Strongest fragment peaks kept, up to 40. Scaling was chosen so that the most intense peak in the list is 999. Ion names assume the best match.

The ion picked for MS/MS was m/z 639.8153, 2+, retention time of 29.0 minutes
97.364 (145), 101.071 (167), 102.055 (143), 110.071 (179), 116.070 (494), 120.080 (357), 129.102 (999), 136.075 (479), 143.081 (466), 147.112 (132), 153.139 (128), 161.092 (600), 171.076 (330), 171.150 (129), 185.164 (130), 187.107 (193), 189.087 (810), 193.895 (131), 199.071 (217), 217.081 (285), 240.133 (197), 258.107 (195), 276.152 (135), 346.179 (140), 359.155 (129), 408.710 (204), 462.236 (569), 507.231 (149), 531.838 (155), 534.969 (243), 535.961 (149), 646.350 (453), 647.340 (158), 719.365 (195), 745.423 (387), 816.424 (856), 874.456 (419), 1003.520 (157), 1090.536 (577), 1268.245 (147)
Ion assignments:
* 147.112 = y1
* 276.152 = y2
* 462.236 = y3
* 646.350 = y5
* 745.423 = y6
* 874.456 = y7
* 1003.520 = y8
* 1090.536 = y9
* 189.087 = b2
* 129.102 = y1-H2O
* 171.076 = b2-H2O
* 258.107 = b3-H2O
* 161.092 = a2
* 102.055 = immonium E
Candidate: STSEEVALWEK
Assignment confidence: confident
Also possible: none
Mods: none; Precursor error: +1.6 ppm; Matched intensity: 49%; Cleavages seen: 8 of 10; Source protein: Synaptotagmin-like protein 2 (SYTL2, Q9HCH5); Species: Homo sapiens

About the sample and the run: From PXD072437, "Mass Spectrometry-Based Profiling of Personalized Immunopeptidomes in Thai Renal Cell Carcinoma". Sample species: Homo sapiens. Sample details: material: kidney tumour tissue; clinical group: renal cell carcinoma; extract: HLA class I immunopeptides (W6/32 immunoprecipitation); fraction: 3. These are peptides measured without any protease digest. For these measurements the instrument was Q Exactive HF.